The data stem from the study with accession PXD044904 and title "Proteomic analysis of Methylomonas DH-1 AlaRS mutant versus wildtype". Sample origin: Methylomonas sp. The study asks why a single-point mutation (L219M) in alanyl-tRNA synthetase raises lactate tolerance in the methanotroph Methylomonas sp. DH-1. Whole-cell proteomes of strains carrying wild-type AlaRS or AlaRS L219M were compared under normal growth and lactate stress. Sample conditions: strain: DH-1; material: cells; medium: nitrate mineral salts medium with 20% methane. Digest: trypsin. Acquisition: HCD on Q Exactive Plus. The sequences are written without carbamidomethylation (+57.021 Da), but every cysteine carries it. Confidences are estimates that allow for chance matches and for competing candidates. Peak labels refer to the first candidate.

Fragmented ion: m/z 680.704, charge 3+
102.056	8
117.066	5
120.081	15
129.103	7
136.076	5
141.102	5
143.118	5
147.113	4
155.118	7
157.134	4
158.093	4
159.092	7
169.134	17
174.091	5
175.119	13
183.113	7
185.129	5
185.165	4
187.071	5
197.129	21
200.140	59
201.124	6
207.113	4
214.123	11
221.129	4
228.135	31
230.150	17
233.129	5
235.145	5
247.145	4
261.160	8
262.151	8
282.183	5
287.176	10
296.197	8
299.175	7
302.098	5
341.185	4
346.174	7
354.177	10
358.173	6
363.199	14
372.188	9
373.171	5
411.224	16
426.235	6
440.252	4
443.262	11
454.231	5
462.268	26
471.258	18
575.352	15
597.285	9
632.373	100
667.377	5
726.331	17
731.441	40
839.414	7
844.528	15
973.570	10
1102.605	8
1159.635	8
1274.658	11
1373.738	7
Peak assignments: immonium E at 102.06, y1-NH3 at 158.09, internal-VP-CO at 169.13, y1 at 175.12, internal-IS-H2O at 183.11, internal-GE at 187.07, internal-VP at 197.13, a2 at 200.14, internal-IS at 201.12, b2 at 228.14, y2 at 262.15, internal-VPV at 296.20, internal-DGE at 302.10, internal-SGVP at 341.19, y3-NH3 at 346.17, b4-H2O at 354.18, y3 at 363.20, b4 at 372.19, internal-PVVD at 411.22, a5 at 443.26, b5-NH3 at 454.23, y4 at 462.27, b5 at 471.26, y5 at 575.35, internal-PVVDGE at 597.29, y6 at 632.37, b7 at 667.38, y7 at 731.44, y8 at 844.53, y9 at 973.57, y10 at 1102.61, y11 at 1159.64, y12 at 1274.66, y13 at 1373.74
Peptide candidates: {"NISGVPVVDGEELVGIVTSR": "99%"}
Modified residues: none
Chemical formula: C88H150N24O31
Monoisotopic mass: 2039.0899 Da